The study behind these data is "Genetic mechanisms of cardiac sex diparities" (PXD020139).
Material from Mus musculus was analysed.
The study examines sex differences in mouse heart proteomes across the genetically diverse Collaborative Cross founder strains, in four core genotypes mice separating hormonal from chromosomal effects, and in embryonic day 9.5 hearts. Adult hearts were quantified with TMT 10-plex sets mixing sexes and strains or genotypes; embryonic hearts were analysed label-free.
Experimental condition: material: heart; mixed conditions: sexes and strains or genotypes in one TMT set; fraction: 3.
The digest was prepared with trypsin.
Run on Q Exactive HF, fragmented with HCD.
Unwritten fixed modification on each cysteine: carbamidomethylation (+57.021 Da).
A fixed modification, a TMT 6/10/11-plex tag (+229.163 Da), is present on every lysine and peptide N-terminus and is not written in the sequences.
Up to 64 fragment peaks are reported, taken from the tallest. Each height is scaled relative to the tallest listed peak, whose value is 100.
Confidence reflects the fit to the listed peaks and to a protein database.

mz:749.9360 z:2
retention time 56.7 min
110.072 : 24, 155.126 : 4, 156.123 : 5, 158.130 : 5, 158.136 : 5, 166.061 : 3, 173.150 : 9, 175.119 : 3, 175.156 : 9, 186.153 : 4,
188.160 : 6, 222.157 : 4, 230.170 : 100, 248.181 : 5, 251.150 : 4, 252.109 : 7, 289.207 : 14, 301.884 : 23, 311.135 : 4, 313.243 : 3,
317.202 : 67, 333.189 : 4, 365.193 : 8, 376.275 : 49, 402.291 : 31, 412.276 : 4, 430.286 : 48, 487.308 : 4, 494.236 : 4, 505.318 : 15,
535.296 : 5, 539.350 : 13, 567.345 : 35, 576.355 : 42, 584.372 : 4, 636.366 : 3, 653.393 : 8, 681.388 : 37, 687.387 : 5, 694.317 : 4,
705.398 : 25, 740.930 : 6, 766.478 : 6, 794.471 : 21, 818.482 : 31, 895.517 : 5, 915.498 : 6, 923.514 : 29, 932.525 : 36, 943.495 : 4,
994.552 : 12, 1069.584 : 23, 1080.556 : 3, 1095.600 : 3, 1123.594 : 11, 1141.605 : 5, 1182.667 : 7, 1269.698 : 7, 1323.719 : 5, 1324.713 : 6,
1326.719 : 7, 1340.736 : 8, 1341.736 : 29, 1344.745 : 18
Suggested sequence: SIHNLEAEK
Assignment confidence: 0.99
Modified residues: only the fixed ones
Molecular formula: C60[13C]8H113N15[15N]2O20
Calculated mass: 1497.8557 Da
Explained intensity: 79%
Bond coverage: 8 of 8
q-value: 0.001
Protein: Troponin T, cardiac muscle (Tnnt2, P50752)
Species: Mus musculus
Precursor neutral mass: 1497.857 Da
Stretches of unproven order: none
Matched peaks: y1 +K 376.28, y2 +E 505.32, y3 +A 576.36, y4 +E 705.40, y5 +L 818.48, y6 +N 932.53, y7 +H 1069.58, y7²⁺ 535.30, y8 +I 1182.67, b1 +S 317.20, b2 +I 430.29, b3 +H 567.35, b4 +N 681.39, b5 +L 794.47, b6 +E 923.51, b7 +A 994.55, b8 +E 1123.59, y2-H2O 487.31, y4-H2O 687.39, y6-NH3 915.50, b2-H2O 412.28, a1 289.21, a2 402.29, a3 539.35, a4 653.39, a5 766.48, a6 895.52, a8 1095.60, precursor-H2O²⁺ 740.93, IH internal 251.15, HN internal 252.11, IHN internal 365.19, HNLE internal 494.24, imm. H 110.07, cleaved tag 230.17